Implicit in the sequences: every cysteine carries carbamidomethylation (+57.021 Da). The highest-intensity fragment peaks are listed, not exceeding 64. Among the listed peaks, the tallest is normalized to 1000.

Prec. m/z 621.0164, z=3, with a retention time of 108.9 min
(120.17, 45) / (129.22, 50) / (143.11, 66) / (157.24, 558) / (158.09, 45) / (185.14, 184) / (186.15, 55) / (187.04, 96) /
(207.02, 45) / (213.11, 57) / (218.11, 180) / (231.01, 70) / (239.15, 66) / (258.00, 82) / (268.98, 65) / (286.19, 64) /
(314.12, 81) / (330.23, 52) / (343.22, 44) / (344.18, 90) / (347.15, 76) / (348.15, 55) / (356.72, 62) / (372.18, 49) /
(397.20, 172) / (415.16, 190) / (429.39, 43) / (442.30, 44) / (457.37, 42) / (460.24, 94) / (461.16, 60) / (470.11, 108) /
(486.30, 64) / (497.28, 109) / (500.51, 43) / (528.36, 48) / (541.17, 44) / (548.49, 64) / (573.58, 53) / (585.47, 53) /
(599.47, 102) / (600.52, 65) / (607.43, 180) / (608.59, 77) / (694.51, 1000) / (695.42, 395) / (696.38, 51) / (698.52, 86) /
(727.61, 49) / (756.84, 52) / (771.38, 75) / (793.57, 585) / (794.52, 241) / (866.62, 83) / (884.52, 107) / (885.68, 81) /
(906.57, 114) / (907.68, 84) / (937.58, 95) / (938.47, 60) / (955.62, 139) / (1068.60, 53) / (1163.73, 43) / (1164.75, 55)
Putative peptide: AITELAVGEALVSFLEAK (firm, 99%)
PTMs: none
Formula: C85H141N19O27
Theoretical neutral mass: 1860.0244 Da
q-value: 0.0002
Labelled peaks: 218.11 is y2; 347.15 is y3; 460.24 is y4; 607.43 is y5; 694.51 is y6; 793.57 is y7; 906.57 is y8; 1163.73 is y11; 185.14 is b2; 286.19 is b3; 415.16 is b4; 528.36 is b5; 599.47 is b6; 698.52 is b7; 884.52 is b9; 955.62 is b10; 1068.60 is b11; 129.22 is y1-H2O; 330.23 is y3-NH3; 442.30 is y4-H2O; 866.62 is b9-H2O; 937.58 is b10-H2O; 157.24 is a2; 397.20 is b4-H2O or y7(2+); 120.17 is imm F; 608.59 is y5 iso1; 695.42 is y6 iso1; 794.52 is y7 iso1; 907.68 is y8 iso1; 938.47 is b10-H2O iso1

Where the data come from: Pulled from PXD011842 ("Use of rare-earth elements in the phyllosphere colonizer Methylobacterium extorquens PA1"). The sample is from Methylorubrum extorquens PA1. Sample details: strain: PA1; material: bacterial cells. Peptides were generated by digestion with trypsin. Peptides were fragmented with HCD and the spectra were recorded on Orbitrap Fusion. Fragment masses are of low resolution, good to about 0.5 m/z.